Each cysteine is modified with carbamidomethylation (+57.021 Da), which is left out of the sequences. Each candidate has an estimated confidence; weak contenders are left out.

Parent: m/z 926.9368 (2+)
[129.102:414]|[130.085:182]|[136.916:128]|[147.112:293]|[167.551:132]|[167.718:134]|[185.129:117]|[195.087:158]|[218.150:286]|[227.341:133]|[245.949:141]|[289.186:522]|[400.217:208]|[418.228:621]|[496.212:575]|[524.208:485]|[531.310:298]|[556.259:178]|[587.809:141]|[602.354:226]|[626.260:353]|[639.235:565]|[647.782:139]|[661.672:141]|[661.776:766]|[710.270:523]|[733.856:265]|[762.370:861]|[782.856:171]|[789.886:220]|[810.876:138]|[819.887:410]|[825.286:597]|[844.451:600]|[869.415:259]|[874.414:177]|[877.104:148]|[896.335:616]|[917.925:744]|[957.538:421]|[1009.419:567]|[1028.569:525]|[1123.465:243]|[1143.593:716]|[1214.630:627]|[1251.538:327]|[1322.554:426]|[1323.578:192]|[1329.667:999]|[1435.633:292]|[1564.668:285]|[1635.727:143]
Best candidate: DVDGHDADAINQAIEAAK
Conf.: 0.99
Runners-up: none in contention
Modified residues: none
Molecular formula: C76H121N23O31
Matched intensity: 89%
Bonds covered: 17 of 17
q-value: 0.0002
Protein: Transketolase (tkt, A0A9E4N6I2)
Position in protein: 215-232
Peak labels: 129.102 = y1-18, 130.085 = y1-17, 147.112 = y1, 185.129 = internal-AI, 195.087 = internal-GH, 218.150 = y2, 289.186 = y3, 400.217 = y4-18, 418.228 = y4, 496.212 = b10-18^2+, 524.208 = b5, 531.310 = y5, 602.354 = y6, 626.260 = b12^2+, 639.235 = b6, 661.776 = b13^2+, 710.270 = b7, 733.856 = y14^2+, 762.370 = y15^2+, 782.856 = b15^2+, 810.876 = y16-18^2+, 819.887 = y16^2+, 825.286 = b8, 844.451 = y8, 869.415 = y17^2+, 896.335 = b9, 917.925 = p-18^2+, 957.538 = y9, 1009.419 = b10, 1028.569 = y10, 1123.465 = b11, 1143.593 = y11, 1214.630 = y12, 1251.538 = b12, 1322.554 = b13, 1329.667 = y13, 1435.633 = b14, 1564.668 = b15, 1635.727 = b16

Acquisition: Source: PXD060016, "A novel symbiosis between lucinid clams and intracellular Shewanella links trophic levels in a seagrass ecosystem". The sample: organism: Loripes orbiculatus with symbionts (Candidatus Thiodiazotropha taylori, Shewanella sp.); material: gill tissue; setting: intertidal seagrass sediment. The protein sample was treated with trypsin for digestion. The mass spectrometer used was Q Exactive HF, with HCD as the fragmentation method.